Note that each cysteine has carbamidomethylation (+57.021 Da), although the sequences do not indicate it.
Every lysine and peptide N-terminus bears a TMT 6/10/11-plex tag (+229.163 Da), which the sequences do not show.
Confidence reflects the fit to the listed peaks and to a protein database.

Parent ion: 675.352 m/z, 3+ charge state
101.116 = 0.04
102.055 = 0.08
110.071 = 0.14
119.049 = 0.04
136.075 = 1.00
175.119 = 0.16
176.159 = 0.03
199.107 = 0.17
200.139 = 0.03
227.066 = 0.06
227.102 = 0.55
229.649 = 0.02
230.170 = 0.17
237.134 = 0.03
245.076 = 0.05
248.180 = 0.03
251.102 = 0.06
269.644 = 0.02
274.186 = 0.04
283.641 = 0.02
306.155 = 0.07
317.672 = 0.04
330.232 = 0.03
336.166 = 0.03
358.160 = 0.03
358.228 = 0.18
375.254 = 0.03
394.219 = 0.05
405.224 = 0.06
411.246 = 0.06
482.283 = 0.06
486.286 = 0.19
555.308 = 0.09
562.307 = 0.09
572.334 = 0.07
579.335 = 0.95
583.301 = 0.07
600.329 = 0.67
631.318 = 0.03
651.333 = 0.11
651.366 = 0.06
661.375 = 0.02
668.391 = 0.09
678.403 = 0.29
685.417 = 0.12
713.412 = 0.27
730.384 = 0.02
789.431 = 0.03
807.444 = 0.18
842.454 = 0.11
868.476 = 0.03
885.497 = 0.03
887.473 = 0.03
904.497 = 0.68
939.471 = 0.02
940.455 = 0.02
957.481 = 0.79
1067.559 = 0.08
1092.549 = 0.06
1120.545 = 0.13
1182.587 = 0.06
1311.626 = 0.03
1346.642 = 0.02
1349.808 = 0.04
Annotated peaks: {"imm. E": 102.055, "imm. H": 110.071, "imm. Y": 136.075, "y1": 175.119, "internal PE-CO": 199.107, "internal ED-H2O": 227.066, "internal PE": 227.102, "intact tag": 230.170, "internal HV": 237.134, "internal ED": 245.076, "y2": 274.186, "internal PAH": 306.155, "a1": 330.232, "internal IED": 358.160, "b1": 358.228, "y3-NH3": 394.219, "internal VPAH": 405.224, "y3": 411.246, "y4": 482.283, "b2": 486.286, "y5-NH3": 562.307, "a3": 572.334, "y5": 579.335, "b3-NH3": 583.301, "b3": 600.329, "internal PEVPAH": 631.318, "y6-NH3": 661.375, "y6": 678.403, "a4": 685.417, "b4": 713.412, "y7-H2O": 789.431, "y7": 807.444, "b5": 842.454, "y8-NH3": 887.473, "y8": 904.497, "b6-H2O": 939.471, "b6-NH3": 940.455, "b6": 957.481, "y9": 1067.559, "a7": 1092.549, "b7": 1120.545, "y10": 1182.587, "y11": 1311.626, "b9": 1346.642}
Putative peptide: QQNIEDYPEVPAHVR (confidence 0.99)
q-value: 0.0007
Source protein: C2 domain-containing protein (NEMVEDRAFT_v1g50268, A7SHC0)
Protein positions: 627-641
Organism: Nematostella vectensis
Residues whose order the peaks leave open: none

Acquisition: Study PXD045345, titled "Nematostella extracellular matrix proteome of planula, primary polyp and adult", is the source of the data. Biological source: Nematostella vectensis. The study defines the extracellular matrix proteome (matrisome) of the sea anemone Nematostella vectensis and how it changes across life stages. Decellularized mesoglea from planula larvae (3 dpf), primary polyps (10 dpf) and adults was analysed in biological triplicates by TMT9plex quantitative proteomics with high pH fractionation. Experimental condition: material: decellularized mesoglea (extracellular matrix). The protein sample was treated with trypsin for digestion. Instrument used: Q Exactive.